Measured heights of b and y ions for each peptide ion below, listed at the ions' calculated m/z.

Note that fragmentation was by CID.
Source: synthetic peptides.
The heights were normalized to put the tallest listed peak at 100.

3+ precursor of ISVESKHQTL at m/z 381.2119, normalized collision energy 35
132.102 1 "y(1)"
201.123 9 "b(2)"
233.150 1 "y(2)"
300.192 3 "b(3)"
357.201 5 "y(6)++"
361.208 3 "y(3)"
421.722 5 "y(7)++"
429.234 1 "b(4)"
455.243 2 "b(8)++"
471.256 34 "y(8)++"
498.267 2 "y(4)"
505.767 13 "b(9)++"
514.772 100 "y(9)++"
516.266 14 "b(5)"

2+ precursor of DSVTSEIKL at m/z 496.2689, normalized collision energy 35
203.066 10 "b(2)"
251.665 4 "y(4)++"
260.197 37 "y(2)"
295.181 1 "y(5)++"
302.135 10 "b(3)"
345.705 1 "y(6)++"
373.281 16 "y(3)"
395.239 16 "y(7)++"
403.182 44 "b(4)"
430.722 60 "b(8)++"
438.755 15 "y(8)++"
490.214 19 "b(5)"
502.324 3 "y(4)"
589.356 34 "y(5)"
619.257 13 "b(6)"
690.403 100 "y(6)"
732.341 66 "b(7)"
789.472 28 "y(7)"
860.436 62 "b(8)"

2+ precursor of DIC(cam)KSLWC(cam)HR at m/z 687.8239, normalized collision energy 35
229.118 7 "b(2)"
312.178 6 "y(2)"
386.190 6 "y(5)++"
389.149 14 "b(3)"
429.706 1 "y(6)++"
472.209 26 "y(3)"
493.753 13 "y(7)++"
517.244 3 "b(4)"
532.239 1 "b(8)++"
573.768 70 "y(8)++"
600.768 3 "b(9)++"
604.276 9 "b(5)"
630.310 67 "y(9)++"
658.288 55 "y(4)"
717.360 6 "b(6)"
771.372 30 "y(5)"
858.404 100 "y(6)"
903.439 6 "b(7)"
986.499 28 "y(7)"
1063.470 3 "b(8)"
1146.530 10 "y(8)"
1200.529 15 "b(9)"